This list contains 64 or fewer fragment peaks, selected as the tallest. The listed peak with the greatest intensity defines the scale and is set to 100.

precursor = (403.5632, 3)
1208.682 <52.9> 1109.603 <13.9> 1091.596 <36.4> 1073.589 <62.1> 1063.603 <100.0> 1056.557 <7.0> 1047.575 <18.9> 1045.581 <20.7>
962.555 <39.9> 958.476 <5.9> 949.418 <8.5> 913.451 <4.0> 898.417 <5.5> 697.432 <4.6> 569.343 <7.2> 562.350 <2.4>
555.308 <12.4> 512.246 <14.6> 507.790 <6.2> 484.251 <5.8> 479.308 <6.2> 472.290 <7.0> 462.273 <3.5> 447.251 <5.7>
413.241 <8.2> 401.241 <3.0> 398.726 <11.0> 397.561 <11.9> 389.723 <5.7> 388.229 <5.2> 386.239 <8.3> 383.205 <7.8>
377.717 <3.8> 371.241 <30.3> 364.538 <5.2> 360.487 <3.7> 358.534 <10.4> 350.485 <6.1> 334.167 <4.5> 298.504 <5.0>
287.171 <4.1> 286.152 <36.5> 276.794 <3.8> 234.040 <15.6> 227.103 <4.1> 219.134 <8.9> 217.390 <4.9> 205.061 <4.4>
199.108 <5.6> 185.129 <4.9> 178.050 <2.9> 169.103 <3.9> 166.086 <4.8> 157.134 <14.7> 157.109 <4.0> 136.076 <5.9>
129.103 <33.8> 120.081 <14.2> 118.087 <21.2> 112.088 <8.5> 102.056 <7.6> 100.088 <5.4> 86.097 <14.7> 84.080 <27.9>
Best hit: REPEKRPPTV
ID confidence: near certain
Alternative assignments: none
PTMs: none
Elemental formula: C52H89N17O16
Precursor error: +0.4 ppm
Matched intensity: 54%
Protein: Dolichyl-diphosphooligosaccharide--protein glycosyltransferase subunit 2 (RPN2, P04844)
Location: 531-540
Species: Homo sapiens
Peak identities: 84.080 is imm K-NH3; 102.056 is imm E; 112.088 is imm R-NH3; 118.087 is y1; 219.134 is y2; 286.152 is b2; 383.205 is b3; 389.723 is b6-H2O^2+; 397.561 is prec-H2O^3+; 398.726 is b6^2+; 413.241 is y4; 447.251 is b7^2+; 462.273 is y8^2+; 479.308 is int(KRPP); 484.251 is a4; 512.246 is b4; 569.343 is y5; 697.432 is y6; 1063.603 is a9; 1073.589 is b9-H2O; 1091.596 is b9; 1208.682 is prec

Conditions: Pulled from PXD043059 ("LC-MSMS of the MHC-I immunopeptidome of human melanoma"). The biological material was derived from Homo sapiens. No protease digestion was performed before the peptides were measured. These spectra were measured on orbitrap.